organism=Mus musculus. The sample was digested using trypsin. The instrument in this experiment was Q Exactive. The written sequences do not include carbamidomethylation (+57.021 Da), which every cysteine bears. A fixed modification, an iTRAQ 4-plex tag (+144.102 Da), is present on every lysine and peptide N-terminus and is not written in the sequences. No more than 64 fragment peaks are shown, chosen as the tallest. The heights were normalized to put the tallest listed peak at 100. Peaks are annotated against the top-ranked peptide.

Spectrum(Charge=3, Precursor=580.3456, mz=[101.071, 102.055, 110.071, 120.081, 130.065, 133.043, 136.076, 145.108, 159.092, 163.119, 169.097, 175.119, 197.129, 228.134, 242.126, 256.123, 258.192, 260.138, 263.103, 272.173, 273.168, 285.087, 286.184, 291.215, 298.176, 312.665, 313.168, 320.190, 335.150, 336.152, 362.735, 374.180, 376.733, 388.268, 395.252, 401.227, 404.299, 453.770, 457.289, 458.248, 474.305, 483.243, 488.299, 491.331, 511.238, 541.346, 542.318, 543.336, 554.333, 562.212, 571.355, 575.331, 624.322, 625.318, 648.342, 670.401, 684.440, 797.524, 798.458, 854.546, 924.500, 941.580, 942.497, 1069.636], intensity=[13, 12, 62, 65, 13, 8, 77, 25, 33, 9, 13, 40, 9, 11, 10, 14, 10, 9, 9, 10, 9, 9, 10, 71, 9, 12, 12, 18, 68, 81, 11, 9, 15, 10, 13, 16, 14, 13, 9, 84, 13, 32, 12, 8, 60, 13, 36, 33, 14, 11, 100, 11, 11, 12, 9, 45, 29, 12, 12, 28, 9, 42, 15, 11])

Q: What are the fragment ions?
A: 175.119 is y1; 474.305 is y4; 571.355 is y5; 286.184 is y5^2; 684.440 is y6; 797.524 is y7; 854.546 is y8; 941.580 is y9; 1069.636 is y10; 273.168 is b2; 401.227 is b3; 458.248 is b4; 670.401 is b6; 798.458 is b7; 554.333 is y5-NH3; 924.500 is b9-H2O; 298.176 is int. IPS; 101.071 is Imm-Q; 145.108 is intact tag

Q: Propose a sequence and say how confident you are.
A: GAQGIVQSGLIPSLVR
Conf.: 0.99
Runners-up: none close

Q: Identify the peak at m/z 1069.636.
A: The ion y10 accounts for m/z 1069.636: the last 10 residues (QSGLIPSLVR), charge 1+.

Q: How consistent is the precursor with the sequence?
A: Against the calculated m/z of 580.3480, the error is -4.2 ppm.

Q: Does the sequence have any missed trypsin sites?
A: Zero missed sites.

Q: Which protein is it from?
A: Radial spoke head 14 homolog (Rsph14, Q9D3W1), residues 141 to 156.